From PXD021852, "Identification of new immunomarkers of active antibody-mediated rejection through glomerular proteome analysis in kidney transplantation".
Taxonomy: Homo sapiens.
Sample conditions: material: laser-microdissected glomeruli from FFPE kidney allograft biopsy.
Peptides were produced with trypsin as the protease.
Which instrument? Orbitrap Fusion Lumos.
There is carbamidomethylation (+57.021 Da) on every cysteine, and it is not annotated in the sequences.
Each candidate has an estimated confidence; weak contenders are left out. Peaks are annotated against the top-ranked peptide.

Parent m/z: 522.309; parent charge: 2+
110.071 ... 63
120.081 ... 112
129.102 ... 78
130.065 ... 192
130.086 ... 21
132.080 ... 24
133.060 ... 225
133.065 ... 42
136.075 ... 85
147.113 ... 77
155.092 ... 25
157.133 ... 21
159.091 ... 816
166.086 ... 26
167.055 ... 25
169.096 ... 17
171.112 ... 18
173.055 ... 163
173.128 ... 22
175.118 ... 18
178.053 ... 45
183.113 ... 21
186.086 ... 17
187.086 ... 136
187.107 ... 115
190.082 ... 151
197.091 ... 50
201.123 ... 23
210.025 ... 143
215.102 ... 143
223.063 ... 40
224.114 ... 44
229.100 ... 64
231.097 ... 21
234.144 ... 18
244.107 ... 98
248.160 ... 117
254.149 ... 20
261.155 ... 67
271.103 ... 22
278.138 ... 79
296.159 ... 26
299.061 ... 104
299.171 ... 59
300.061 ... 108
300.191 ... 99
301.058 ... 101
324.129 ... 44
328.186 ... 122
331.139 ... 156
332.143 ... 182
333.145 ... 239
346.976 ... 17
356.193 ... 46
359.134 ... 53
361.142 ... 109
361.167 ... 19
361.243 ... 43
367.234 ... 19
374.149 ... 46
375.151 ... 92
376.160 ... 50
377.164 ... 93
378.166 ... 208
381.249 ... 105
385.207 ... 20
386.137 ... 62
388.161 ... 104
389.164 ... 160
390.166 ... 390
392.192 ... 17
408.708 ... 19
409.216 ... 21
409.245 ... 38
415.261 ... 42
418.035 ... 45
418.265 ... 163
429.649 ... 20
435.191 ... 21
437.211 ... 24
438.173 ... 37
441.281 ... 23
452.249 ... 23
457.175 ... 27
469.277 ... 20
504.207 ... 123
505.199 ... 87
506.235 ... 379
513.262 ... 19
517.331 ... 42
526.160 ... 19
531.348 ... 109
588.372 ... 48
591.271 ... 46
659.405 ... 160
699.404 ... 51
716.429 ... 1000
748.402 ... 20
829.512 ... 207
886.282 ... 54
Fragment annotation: 129.102 = y1-H2O; 130.086 = y1-NH3; 147.113 = y1; 187.107 = a2; 197.091 = b2-H2O; 215.102 = b2; 248.160 = y2; 299.171 = internal LGQ; 300.191 = a3; 328.186 = b3; 356.193 = internal GQLG; 361.243 = y3; 385.207 = b4; 415.261 = y8^2+; 418.265 = y4; 513.262 = b5; 531.348 = y5; 659.405 = y6; 699.404 = y7-NH3; 716.429 = y7; 829.512 = y8
Sequences that fit: {"(+27.99)-SVLGQLGITK": "50%", "S(+27.99)VLGQLGITK": "40%"}
Protein: Alpha-1-antitrypsin (SERPINA1, P01009)
Neutral mass: 1042.603 Da